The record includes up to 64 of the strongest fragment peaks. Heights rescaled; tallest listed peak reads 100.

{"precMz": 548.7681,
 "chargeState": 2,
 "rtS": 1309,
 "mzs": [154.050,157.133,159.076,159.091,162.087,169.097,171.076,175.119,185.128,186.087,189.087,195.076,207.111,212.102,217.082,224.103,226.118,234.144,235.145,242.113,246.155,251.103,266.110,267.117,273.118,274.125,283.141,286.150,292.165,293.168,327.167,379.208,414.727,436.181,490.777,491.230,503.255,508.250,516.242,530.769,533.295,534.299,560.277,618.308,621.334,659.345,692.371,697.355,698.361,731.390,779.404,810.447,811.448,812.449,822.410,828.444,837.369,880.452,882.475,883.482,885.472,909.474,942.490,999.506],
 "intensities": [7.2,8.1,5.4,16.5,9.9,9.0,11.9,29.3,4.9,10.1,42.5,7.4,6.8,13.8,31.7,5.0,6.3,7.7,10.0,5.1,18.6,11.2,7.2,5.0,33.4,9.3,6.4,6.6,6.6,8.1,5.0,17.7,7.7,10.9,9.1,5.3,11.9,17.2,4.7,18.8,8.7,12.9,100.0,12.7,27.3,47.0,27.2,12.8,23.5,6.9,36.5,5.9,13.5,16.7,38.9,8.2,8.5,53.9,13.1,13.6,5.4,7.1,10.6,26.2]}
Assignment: TDTSALEGFR [low]; or SETSALEGFR [very low]
More than one peptide fits the precursor and some of the fragments.
Peaks accounted for (first sequence): y8 = 880.452, a2 = 189.087, y7 = 779.404, b2 = 217.082, y1 = 175.119, y5 = 621.334, y6 = 692.371, y3 = 379.208, y4 = 508.250

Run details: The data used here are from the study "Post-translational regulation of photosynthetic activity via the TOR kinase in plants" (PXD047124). Source species: Nicotiana benthamiana. Recorded for this sample: material: leaf; treatment: biotin labelling; time: 30 min; extract: streptavidin enrichment of biotinylated proteins. Enzymatic digestion was performed using trypsin. Spectra from Q Exactive, fragmentation method HCD.